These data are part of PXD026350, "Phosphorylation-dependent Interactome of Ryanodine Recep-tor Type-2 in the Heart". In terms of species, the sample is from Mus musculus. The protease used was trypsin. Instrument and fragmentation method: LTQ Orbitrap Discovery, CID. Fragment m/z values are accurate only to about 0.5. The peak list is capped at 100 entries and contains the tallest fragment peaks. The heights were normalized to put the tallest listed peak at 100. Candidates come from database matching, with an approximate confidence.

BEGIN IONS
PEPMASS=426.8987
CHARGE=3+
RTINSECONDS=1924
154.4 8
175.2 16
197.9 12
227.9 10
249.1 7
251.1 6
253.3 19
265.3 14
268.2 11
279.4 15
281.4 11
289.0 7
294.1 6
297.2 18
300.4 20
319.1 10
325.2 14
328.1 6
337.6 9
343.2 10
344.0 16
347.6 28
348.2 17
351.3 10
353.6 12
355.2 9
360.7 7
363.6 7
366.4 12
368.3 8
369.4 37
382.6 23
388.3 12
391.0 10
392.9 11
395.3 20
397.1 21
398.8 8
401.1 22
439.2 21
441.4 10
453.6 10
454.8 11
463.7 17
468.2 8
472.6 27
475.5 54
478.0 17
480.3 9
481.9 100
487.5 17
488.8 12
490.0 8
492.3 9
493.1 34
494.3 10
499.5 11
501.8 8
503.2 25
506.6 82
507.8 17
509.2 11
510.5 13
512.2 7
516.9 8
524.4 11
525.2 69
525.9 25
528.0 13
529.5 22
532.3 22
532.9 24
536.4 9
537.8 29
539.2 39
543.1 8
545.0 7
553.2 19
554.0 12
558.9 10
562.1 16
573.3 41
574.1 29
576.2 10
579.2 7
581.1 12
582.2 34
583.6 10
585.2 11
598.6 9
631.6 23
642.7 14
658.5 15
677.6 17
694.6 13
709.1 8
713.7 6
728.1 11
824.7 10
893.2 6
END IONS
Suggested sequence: (pyro)-QRGPYTYRVR (confidence 90%)
Mods: cyclisation to pyroglutamate on the N-terminus | Elemental formula: C57H87N19O15 | Theoretical neutral mass: 1277.6629 Da | Matched intensity: 13% | Bond coverage: 6 of 9 | Observed mass: 1277.674 Da | Order not fixed by the main ion series: Q1-R2, P4-Y5, Y7-R8
Marked peaks:
ion	m/z
y1	175.2
b2-NH3	251.1
b2	268.2
a3 or y4++	297.2
b3	325.2
b6++	344.0
y7++	478.0
b8++	503.2
y8++	506.6
b5	585.2